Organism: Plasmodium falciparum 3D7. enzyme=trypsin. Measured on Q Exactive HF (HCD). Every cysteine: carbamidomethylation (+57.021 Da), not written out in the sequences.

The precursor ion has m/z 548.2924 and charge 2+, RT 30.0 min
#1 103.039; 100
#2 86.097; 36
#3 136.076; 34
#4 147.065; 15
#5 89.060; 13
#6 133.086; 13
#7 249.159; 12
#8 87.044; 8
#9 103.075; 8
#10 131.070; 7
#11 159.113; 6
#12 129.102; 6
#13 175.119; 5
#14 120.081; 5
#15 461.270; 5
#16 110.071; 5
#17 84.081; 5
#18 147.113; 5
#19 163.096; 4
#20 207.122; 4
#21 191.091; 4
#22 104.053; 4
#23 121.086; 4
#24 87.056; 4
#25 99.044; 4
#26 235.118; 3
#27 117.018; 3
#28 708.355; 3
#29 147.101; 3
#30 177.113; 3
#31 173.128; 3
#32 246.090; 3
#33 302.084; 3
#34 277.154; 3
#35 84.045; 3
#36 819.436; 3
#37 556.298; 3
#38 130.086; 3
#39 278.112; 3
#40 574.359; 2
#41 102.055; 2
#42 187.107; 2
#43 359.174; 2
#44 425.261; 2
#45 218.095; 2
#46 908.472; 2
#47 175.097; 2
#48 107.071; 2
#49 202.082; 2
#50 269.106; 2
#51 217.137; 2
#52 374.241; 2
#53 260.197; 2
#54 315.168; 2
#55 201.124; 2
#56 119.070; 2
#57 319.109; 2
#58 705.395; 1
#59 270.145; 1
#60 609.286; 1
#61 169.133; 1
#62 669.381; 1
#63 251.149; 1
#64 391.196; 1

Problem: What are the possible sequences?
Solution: LYNMLSNLK, probability 0.90

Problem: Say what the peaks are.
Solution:
  84.081 imm K-NH3
  86.097 imm L/I
  87.056 imm N
  104.053 imm M
  129.102 y1-H2O
  130.086 y1-NH3
  136.076 imm Y
  147.113 y1
  249.159 a2
  260.197 y2
  277.154 b2
  315.168 int. LSN
  359.174 int. NML
  374.241 y3
  391.196 b3
  461.270 y4
  574.359 y5
  705.395 y6
  819.436 y7

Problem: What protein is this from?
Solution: ATP-dependent RNA helicase DHR1, putative (PF3D7_1302700, Q8IET8), residues 694 to 702.

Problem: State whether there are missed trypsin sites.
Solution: No, none.